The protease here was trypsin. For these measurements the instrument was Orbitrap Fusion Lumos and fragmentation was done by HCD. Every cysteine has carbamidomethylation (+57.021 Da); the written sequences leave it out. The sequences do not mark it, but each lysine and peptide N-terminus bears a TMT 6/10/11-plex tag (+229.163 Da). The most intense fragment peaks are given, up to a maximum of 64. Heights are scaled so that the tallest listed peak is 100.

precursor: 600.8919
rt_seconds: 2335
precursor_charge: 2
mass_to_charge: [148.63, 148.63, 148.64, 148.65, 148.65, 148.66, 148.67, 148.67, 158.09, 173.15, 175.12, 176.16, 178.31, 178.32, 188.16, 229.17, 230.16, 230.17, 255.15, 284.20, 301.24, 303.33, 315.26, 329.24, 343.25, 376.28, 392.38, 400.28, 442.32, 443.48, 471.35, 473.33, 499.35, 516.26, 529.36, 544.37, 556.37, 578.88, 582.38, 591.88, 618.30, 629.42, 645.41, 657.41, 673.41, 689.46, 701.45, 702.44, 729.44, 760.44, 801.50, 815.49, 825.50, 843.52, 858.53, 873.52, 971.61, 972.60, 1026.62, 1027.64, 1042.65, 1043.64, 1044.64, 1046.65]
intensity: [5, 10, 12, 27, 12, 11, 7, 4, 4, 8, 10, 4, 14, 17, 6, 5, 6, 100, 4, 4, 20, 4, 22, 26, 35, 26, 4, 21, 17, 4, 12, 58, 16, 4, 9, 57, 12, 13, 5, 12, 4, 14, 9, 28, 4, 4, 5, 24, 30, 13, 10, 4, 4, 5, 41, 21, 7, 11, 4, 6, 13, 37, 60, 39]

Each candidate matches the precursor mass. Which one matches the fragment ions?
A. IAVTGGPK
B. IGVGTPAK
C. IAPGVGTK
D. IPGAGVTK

The peptide is IGVGTPAK (B). Matched b and y ion counts: 5 for A, 12 for B, 4 for C and 4 for D.

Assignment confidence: 99%
Fragment matches: whole tag 230.17, a1+ 315.26, b1+ 343.25, y1+ 376.28, b2+ 400.28, a3+ 471.35, b3+ 499.35, y3+ 544.37, b4+ 556.37, prec-H2O++ 591.88, a5+ 629.42, y4+ 645.41, b5+ 657.41, y5+ 702.44, y6+ 801.50, b7+ 825.50, y7+ 858.53